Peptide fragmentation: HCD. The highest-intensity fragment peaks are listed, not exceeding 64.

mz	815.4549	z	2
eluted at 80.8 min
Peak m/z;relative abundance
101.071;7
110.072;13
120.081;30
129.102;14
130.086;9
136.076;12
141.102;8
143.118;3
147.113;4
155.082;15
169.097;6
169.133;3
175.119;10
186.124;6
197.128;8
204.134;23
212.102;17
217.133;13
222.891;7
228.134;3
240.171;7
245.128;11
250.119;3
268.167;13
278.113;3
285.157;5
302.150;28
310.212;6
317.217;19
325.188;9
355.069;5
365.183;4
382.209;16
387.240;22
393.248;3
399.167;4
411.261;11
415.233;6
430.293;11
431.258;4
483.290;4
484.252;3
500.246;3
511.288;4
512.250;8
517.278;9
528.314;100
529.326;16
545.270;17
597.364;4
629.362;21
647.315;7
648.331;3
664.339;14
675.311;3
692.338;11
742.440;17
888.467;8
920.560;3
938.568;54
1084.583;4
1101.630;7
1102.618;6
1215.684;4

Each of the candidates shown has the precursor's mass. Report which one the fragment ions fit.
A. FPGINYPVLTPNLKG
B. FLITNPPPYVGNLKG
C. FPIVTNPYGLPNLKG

The answer is A.

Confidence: 99%
Annotated peaks: 120.081 = immonium F | 136.076 = immonium Y | 155.082 = int(PG) | 169.133 = int(PV-28) | 186.124 = y2-18 | 197.128 = int(PV) | 204.134 = y2 | 212.102 = int(PN) | 217.133 = a2 | 228.134 = int(IN) | 245.128 = b2 | 250.119 = int(NY-28) | 268.167 = int(PGI) | 278.113 = int(NY) | 285.157 = int(GIN) | 302.150 = b3 | 310.212 = int(PVL) | 317.217 = y3 | 325.188 = int(PNL) | 382.209 = int(PGIN) | 387.240 = a4 | 411.261 = int(PVLT) | 415.233 = b4 | 431.258 = y4 | 511.288 = y5-17 | 512.250 = b5-17 | 528.314 = y5 | 545.270 = int(PGINY) | 629.362 = y6 | 675.311 = b6-17 | 692.338 = b6 | 742.440 = y7 | 888.467 = b8 | 920.560 = y9-18 | 938.568 = y9 | 1084.583 = b10-18 | 1101.630 = y10 | 1215.684 = y11